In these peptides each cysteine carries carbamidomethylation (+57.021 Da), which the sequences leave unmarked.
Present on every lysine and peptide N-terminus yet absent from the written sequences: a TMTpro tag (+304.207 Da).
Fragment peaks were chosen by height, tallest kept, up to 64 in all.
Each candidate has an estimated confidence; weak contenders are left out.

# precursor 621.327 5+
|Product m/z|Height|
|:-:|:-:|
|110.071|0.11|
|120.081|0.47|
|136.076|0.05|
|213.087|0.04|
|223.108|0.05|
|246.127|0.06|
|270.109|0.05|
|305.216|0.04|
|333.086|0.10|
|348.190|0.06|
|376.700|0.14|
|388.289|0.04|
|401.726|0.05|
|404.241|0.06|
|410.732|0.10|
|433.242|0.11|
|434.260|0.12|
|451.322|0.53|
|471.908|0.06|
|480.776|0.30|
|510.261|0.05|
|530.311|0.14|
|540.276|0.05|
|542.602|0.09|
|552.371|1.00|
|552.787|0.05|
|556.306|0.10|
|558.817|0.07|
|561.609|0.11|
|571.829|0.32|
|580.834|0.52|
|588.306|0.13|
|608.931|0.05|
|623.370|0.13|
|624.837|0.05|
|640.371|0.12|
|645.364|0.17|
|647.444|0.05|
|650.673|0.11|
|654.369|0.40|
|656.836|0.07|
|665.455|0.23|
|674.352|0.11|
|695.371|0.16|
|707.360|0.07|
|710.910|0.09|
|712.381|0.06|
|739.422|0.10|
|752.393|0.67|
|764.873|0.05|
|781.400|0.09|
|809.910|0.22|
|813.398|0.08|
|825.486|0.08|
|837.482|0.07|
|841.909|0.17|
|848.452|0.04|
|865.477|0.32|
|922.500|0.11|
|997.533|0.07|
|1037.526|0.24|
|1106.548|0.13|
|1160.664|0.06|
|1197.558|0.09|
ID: RLAAEDVTFIGPDTHAIQAM(+15.99)GDK + a sodium ion in place of a proton (+21.982 Da) (site open)
Match probability: 0.85
Protein's organism: Mus musculus | Neutral mass: 3101.599 Da
What each peak is:
immonium H 110.071
immonium F 120.081
int PD 213.087
int GPD 270.109
tag ion 305.216
int VTF 348.190
y1 451.322
y10^3 471.908
b6^2 480.776
b7^2 530.311
y12^3 542.602
y7^2 552.787
y8-CH4SO^2 556.306
y13^3 561.609
b8-H2O^2 571.829
b8^2 580.834
y8^2 588.306
y9-CH4SO^2 624.837
b9-H2O^2 645.364
b9^2 654.369
y9^2 656.836
y10^2 707.360
b10^2 710.910
b11^2 739.422
y11^2 764.873
y12-CH4SO^2 781.400
y13-CH4SO^2 809.910
y12^2 813.398
y13^2 841.909
b8 1160.664

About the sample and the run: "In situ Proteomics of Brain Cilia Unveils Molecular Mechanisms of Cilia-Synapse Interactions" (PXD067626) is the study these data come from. Species sampled: Mus musculus. Streptavidin bead enrichment of biotinylated proteins, on-bead trypsin digestion, TMTpro labelling, pooling, high-pH reversed-phase fractionation (6 or 12 fractions); nanoLC on Accucore C18 with FAIMS on Orbitrap Exploris 480 or Ascend, HCD MS2. The sample: extract: streptavidin-enriched biotinylated proteins; fraction: fraction 5. Proteolysis: trypsin. Ion dissociation was performed by HCD.